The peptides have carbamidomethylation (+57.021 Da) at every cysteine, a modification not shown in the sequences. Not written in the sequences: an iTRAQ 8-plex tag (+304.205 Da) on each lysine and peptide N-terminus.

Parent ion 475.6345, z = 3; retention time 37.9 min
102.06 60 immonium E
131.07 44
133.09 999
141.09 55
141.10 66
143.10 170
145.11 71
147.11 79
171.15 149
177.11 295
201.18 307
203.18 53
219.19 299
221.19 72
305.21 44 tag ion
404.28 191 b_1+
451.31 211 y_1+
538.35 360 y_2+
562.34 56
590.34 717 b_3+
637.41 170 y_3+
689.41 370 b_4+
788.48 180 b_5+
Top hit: VGEVVVSK [99%]
PTMs: only the fixed ones
Elemental formula: C50[13C]14H113N15[15N]2O18
Calculated monoisotopic mass: 1423.8860 Da
Share of listed intensity explained: 46%
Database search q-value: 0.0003
Organism: Drosophila melanogaster
Neutral mass: 1423.882 Da
Order not shown by the fragments: G2-E3

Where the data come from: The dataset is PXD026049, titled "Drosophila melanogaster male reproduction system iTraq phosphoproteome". Organism(s): Drosophila melanogaster. Experimental condition: material: male reproductive system (testis, accessory gland, ejaculatory duct, ejaculatory bulb); extract: TiO2 phosphopeptide enrichment; mixed conditions: Wolbachia wMel-infected and uninfected males, 3 replicates each. For digestion, trypsin was used. The spectra come from Q Exactive HF, and fragmentation was by HCD.